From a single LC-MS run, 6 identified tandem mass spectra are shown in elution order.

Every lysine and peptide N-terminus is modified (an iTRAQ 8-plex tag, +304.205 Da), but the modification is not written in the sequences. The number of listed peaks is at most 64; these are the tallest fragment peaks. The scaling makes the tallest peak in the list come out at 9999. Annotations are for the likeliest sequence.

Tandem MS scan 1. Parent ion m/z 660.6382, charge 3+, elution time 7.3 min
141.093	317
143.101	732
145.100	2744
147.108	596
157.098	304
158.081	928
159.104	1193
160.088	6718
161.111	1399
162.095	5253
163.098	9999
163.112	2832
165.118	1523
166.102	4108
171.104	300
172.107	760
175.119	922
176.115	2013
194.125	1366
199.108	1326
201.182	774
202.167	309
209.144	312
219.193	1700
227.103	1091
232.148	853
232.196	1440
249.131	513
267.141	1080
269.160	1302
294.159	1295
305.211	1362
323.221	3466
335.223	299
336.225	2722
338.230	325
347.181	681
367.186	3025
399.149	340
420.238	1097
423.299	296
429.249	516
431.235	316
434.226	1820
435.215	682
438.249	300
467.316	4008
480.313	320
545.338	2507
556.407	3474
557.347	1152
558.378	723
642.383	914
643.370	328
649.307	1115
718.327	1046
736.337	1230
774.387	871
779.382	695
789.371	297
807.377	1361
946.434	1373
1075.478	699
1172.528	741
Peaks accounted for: 175.119 (y1), 305.211 (whole tag), 420.238 (b1), 431.235 (y3), 649.307 (b4), 718.327 (b5-H2O), 736.337 (b5), 774.387 (y6), 779.382 (a6), 789.371 (b6-H2O), 807.377 (b6), 946.434 (y8), 1075.478 (y9), 1172.528 (y10)
Sequence: DGGDSAPEGDSQQQQR picked at isotope +1 (confidence 90%)

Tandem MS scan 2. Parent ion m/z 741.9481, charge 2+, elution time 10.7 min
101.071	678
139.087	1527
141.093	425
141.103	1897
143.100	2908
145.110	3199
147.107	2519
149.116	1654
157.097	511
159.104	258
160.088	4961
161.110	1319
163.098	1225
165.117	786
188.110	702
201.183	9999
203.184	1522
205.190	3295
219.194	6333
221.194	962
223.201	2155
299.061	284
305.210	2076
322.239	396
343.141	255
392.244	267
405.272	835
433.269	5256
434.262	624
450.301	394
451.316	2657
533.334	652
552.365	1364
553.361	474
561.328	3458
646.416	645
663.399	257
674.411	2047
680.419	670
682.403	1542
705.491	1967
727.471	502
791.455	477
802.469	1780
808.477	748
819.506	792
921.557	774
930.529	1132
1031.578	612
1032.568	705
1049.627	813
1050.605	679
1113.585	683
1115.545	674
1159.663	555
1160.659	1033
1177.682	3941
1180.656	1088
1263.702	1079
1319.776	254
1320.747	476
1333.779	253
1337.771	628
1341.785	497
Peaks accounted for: 101.071 (imm Q), 305.210 (whole tag), 405.272 (a1), 433.269 (b1), 451.316 (y1), 533.334 (a2), 552.365 (y2), 561.328 (b2), 646.416 (a3), 663.399 (y3-NH3), 674.411 (b3), 680.419 (y3), 791.455 (y4-NH3), 802.469 (b4), 808.477 (y4), 921.557 (y5), 930.529 (b5), 1031.578 (b6), 1049.627 (y6)
Sequence: QQLQQTK picked at isotope +1 (confidence 99%)

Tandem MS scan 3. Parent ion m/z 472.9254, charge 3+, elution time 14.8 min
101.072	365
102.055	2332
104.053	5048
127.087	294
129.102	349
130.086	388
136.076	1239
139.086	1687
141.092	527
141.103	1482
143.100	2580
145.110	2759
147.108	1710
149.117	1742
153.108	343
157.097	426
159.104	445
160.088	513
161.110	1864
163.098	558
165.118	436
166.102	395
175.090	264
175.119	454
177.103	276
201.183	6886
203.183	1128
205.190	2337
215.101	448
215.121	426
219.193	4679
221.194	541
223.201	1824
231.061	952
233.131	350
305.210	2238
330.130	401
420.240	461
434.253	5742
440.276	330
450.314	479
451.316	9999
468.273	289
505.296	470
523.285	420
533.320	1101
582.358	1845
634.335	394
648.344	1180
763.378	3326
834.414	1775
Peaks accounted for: 102.055 (imm E), 104.053 (imm M), 305.210 (whole tag), 330.130 (internal VDD), 434.253 (b1), 451.316 (y1), 533.320 (b2), 582.358 (y2), 648.344 (b3), 763.378 (b4), 834.414 (b5)
Sequence: EVDDAMK picked at isotope +1 (confidence 99%)

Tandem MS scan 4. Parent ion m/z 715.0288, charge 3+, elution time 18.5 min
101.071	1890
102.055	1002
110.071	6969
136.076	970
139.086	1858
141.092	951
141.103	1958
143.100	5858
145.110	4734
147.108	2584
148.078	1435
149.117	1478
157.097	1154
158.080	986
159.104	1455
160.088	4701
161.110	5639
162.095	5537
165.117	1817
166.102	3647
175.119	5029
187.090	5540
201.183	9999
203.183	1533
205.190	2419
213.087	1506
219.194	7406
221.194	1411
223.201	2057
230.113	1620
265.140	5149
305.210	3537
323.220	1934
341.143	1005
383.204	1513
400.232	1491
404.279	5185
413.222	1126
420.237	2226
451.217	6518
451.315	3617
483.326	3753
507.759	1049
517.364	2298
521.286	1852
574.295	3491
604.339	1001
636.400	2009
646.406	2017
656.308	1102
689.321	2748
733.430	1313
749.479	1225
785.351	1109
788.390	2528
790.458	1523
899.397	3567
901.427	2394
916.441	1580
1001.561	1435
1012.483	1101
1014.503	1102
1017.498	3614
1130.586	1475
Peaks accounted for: 101.071 (imm Q), 102.055 (imm E), 110.071 (imm H), 175.119 (y1), 305.210 (whole tag), 404.279 (b1), 413.222 (y3), 517.364 (b2), 646.406 (b3), 656.308 (y5), 733.430 (b4), 785.351 (y6), 790.458 (b5), 899.397 (y7), 1012.483 (y8), 1130.586 (b8)
Sequence: VLESGPDQLNENEHTR picked at isotope +1 (confidence 99%)

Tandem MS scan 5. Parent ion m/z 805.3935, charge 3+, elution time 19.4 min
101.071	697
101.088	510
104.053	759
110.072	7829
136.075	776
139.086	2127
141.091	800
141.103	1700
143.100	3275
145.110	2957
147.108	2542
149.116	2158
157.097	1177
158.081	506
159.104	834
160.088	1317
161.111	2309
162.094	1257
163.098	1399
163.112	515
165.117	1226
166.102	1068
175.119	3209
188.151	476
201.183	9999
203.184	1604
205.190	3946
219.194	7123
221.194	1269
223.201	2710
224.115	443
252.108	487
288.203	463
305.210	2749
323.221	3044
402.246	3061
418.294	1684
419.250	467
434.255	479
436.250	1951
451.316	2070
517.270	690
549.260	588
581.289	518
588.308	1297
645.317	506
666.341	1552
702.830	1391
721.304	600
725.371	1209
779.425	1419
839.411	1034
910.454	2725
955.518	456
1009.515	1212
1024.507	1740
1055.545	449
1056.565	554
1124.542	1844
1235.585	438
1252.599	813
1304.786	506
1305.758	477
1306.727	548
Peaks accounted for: 101.071 (imm Q), 104.053 (imm M), 110.072 (imm H), 175.119 (y1), 288.203 (y2), 305.210 (whole tag), 402.246 (y3), 436.250 (b1), 517.270 (y4), 581.289 (b7++), 588.308 (y5), 645.317 (b8++), 666.341 (b3), 702.830 (b9++), 725.371 (y6), 779.425 (b4), 839.411 (y7), 1009.515 (y9), 1024.507 (b6), 1124.542 (y10), 1235.585 (y11-NH3), 1252.599 (y11)
Sequence: MTELMNHQDVANHADNIR picked at isotope +1 (confidence 99%)

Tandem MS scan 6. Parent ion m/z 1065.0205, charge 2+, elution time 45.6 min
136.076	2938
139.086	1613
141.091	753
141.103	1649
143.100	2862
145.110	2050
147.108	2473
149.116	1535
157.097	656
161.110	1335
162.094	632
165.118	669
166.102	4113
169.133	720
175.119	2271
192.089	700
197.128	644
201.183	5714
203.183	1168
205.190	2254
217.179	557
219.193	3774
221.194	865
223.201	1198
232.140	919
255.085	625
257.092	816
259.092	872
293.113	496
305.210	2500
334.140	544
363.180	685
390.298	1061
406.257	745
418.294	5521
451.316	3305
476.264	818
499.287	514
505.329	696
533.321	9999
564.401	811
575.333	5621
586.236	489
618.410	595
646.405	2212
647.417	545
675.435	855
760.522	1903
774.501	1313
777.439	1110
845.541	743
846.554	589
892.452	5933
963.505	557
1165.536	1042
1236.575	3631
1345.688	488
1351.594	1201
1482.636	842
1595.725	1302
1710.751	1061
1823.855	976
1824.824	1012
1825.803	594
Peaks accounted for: 175.119 (y1), 232.140 (y2), 305.210 (whole tag), 363.180 (y3), 390.298 (a1), 418.294 (b1), 476.264 (y4), 505.329 (a2), 533.321 (b2), 575.333 (y5), 618.410 (a3), 646.405 (b3), 777.439 (b4), 963.505 (b6), 1165.536 (y11), 1236.575 (y12), 1351.594 (y13), 1482.636 (y14), 1595.725 (y15), 1710.751 (y16)
Sequence: LDLMDAGTDAMDVLMGR picked at isotope +1 (confidence 99%)

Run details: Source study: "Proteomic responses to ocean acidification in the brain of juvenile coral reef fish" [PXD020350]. Organism: Acanthochromis polyacanthus. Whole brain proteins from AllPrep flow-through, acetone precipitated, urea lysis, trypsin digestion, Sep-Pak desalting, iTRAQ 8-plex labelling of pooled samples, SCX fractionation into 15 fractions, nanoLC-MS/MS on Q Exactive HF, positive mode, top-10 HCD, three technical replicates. The sample: material: whole brain; time: juvenile, 5 weeks old; extract: protein, tryptic peptides, SCX fractionated; mixed channels: control and elevated CO2 (short-term, long-term, inter-generational) for sensitive and tolerant parental phenotypes. Peptides were produced with trypsin as the protease. Note that the instrument was Q Exactive HF.